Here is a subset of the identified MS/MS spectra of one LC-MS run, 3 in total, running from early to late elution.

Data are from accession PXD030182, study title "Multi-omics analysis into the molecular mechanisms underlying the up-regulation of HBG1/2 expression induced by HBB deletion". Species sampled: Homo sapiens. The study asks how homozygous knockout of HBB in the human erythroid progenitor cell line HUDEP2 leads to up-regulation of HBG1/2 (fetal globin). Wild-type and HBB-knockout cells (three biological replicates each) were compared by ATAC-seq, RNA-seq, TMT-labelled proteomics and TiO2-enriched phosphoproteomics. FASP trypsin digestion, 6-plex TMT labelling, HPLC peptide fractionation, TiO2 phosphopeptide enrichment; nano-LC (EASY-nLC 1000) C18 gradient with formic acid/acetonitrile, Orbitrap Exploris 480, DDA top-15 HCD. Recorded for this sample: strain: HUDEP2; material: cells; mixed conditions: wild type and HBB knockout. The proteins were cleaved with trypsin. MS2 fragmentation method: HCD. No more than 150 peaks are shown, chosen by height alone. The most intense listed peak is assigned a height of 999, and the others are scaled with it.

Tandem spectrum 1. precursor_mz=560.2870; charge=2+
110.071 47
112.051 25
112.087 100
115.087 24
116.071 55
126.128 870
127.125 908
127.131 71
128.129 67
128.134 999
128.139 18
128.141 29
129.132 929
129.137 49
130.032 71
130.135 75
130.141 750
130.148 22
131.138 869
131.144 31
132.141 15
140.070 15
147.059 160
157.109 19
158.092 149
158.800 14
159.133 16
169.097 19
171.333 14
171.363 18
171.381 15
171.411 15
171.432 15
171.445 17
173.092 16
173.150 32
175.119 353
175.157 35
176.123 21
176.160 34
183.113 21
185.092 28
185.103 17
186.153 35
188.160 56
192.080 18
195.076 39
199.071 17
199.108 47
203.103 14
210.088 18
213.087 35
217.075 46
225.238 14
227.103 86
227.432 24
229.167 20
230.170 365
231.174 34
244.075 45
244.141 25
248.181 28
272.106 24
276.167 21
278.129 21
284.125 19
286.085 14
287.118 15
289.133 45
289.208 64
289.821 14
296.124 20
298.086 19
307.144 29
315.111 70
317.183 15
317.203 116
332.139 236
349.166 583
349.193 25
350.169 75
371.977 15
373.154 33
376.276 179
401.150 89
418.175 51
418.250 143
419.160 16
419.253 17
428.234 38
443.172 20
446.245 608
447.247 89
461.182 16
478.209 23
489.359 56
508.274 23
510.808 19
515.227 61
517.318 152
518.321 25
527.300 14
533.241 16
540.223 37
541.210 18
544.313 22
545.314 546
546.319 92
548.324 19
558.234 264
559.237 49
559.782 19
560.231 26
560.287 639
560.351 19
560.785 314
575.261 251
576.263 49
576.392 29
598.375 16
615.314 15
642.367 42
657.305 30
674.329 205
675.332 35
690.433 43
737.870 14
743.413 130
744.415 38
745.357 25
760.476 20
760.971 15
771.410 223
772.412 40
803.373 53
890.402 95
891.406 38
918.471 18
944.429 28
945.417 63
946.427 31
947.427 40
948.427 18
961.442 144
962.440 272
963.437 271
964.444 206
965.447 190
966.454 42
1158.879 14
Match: [+229.1629]-SEVPEC[+71.0371]R
P(correct): 90%
Peak assignments:
128.134: reporter
129.132: reporter
127.125: reporter
126.128: reporter
131.138: reporter
130.141: reporter
560.287: precursor++
446.245: b2
349.166: y2
545.314: b3
230.170: cleaved tag
175.119: y1
560.785: precursor++ isotope
558.234: y4-NH3
575.261: y4
332.139: y2-NH3
771.410: b5
674.329: y5
517.318: a3
158.092: y1-NH3
418.250: a2
743.413: a5
317.203: b1
112.087: R-NH3 immonium
546.319: b3 isotope
401.150: int. PEC[+71.0371]
447.247: b2 isotope
227.103: int. PE
350.169: y2 isotope
130.135: reporter
127.131: reporter
128.129: reporter
289.208: a1
803.373: y6
559.237: y4-NH3 isotope
576.263: y4 isotope
129.137: reporter
199.108: int. PE-CO
642.367: b4
772.412: b5 isotope
744.415: a5 isotope
428.234: b2-H2O
675.332: y5 isotope
231.174: cleaved tag isotope
131.144: reporter
657.305: y5-NH3
128.141: reporter
518.321: a3 isotope
478.209: y3
130.148: reporter
176.123: y1 isotope
157.109: y1-H2O
128.139: reporter
419.253: a2 isotope
461.182: y3-NH3
132.141: reporter isotope
527.300: b3-H2O

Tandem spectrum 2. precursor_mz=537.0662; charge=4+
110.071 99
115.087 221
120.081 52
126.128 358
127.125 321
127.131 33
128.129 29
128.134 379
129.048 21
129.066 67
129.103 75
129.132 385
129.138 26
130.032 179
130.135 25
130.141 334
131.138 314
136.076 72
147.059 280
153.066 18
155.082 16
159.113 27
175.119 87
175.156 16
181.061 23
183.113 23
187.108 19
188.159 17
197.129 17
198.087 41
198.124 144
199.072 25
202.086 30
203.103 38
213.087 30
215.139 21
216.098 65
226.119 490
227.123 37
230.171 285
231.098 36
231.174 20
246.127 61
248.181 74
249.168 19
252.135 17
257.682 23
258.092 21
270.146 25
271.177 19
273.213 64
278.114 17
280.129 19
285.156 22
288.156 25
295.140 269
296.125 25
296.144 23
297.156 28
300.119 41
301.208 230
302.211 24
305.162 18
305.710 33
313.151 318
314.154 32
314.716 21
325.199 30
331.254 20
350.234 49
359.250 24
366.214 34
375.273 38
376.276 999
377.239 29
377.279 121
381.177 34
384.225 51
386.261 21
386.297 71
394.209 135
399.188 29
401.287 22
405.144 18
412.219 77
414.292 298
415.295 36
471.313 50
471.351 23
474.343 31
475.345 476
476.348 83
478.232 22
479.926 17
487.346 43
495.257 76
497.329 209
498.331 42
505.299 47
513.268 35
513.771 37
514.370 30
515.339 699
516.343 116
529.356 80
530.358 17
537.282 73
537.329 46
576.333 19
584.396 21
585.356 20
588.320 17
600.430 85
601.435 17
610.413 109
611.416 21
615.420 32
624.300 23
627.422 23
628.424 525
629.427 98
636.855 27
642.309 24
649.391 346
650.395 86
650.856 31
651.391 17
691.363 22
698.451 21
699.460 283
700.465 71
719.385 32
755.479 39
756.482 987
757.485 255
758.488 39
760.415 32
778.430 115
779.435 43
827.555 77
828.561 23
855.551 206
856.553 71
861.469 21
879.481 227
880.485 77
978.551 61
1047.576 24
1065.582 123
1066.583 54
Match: [+229.1629]-AITIAGVPQSVTEC[+71.0371]VK[+229.1629]
P(correct): 90%
Peak assignments:
376.276: y1
756.482: b6
515.339: b3
628.424: b4
226.119: int. PQ
475.345: y2
129.132: reporter
128.134: reporter
126.128: reporter
649.391: y3
130.141: reporter
127.125: reporter
313.151: int. PQS
131.138: reporter
414.292: b2
230.171: cleaved tag
699.460: b5
295.140: int. PQS-H2O
757.485: b6 isotope
301.208: b1
879.481: y5
497.329: b3-H2O
855.551: b7
198.124: int. PQ-CO
1065.582: y7
377.279: y1 isotope
516.343: b3 isotope
778.430: y4
610.413: b4-H2O
629.427: b4 isotope
650.395: y3 isotope
600.430: a4
476.348: y2 isotope
827.555: a7
880.485: y5 isotope
412.219: int. VPQS
700.465: b5 isotope
386.297: a2
856.553: b7 isotope
129.066: int. AG
216.098: int. QS
273.213: a1
978.551: y6
1066.583: y7 isotope
779.435: y4 isotope
487.346: a3
498.331: b3-H2O isotope
198.087: int. QS-H2O
758.488: b6 2nd isotope
203.103: int. TE-CO
227.123: int. PQ isotope
415.295: b2 isotope
231.098: int. TE
513.268: int. PQSVT
127.131: reporter
314.154: int. PQS isotope
213.087: int. TE-H2O
325.199: y3++
128.129: reporter
159.113: int. SV-CO
129.138: reporter
288.156: int. SVT
130.135: reporter
270.146: int. SVT-H2O
642.309: int. PQSVTE
359.250: y1-NH3
1047.576: y7-H2O
302.211: b1 isotope
828.561: a7 isotope
296.144: int. PQS-H2O isotope
215.139: int. IT
611.416: b4-H2O isotope
861.469: y5-H2O
231.174: cleaved tag isotope
187.108: int. SV
405.144: int. TEC[+71.0371]
197.129: int. VP
588.320: y8-H2O++
601.435: a4 isotope

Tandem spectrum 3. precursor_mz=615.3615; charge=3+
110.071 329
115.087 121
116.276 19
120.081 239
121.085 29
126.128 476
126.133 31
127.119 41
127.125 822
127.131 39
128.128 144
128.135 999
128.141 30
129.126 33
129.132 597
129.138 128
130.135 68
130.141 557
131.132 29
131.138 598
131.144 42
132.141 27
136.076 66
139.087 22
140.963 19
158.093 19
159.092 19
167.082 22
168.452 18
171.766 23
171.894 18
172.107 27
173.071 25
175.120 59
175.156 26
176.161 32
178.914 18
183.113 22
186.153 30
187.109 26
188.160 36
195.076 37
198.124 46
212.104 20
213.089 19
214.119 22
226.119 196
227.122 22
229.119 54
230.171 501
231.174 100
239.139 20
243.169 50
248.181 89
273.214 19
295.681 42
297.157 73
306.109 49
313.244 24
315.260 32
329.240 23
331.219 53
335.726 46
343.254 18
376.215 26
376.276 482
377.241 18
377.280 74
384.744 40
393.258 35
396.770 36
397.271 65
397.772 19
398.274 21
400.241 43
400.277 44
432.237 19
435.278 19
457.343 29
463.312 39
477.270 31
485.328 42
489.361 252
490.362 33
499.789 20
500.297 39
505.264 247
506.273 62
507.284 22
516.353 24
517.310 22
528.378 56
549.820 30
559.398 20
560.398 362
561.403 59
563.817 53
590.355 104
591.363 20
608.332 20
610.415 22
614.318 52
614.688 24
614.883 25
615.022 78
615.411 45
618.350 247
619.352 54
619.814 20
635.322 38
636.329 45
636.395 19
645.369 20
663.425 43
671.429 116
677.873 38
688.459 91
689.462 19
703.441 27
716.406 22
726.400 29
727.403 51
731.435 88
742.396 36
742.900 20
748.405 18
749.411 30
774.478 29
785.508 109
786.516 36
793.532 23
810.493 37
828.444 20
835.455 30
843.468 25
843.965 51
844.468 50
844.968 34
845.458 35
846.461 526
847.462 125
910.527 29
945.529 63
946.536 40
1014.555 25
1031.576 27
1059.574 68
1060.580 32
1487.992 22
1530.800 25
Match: [+229.1629]-TC[+71.0371]ILDVNPQALK[+229.1629]
P(correct): 90%
Peak assignments:
128.135: reporter
127.125: reporter
131.138: reporter
129.132: reporter
130.141: reporter
846.461: b5
230.171: cleaved tag
376.276: y1
126.128: reporter
560.398: y3
489.361: y2
505.264: b2
618.350: b3
226.119: int. PQ
128.128: reporter
129.138: reporter
847.462: b5 isotope
671.429: y4-NH3
785.508: y5
590.355: a3
231.174: cleaved tag isotope
688.459: y4
731.435: b4
377.280: y1 isotope
297.157: int. PQA
130.135: reporter
1059.574: b7
945.529: b6
561.403: y3 isotope
229.119: int. LD
619.352: b3 isotope
331.219: b1
198.124: int. PQ-CO
131.144: reporter
127.119: reporter
946.536: b6 isotope
384.744: y5-NH3++
127.131: reporter
786.516: y5 isotope
393.258: y5++
490.362: y2 isotope
129.126: reporter
1060.580: b7 isotope
126.133: reporter
477.270: a2
128.141: reporter
131.132: reporter
703.441: a4
1031.576: a7
132.141: reporter isotope
227.122: int. PQ isotope
214.119: int. VN
212.104: int. NP
828.444: b5-H2O
591.363: a3 isotope
689.462: y4 isotope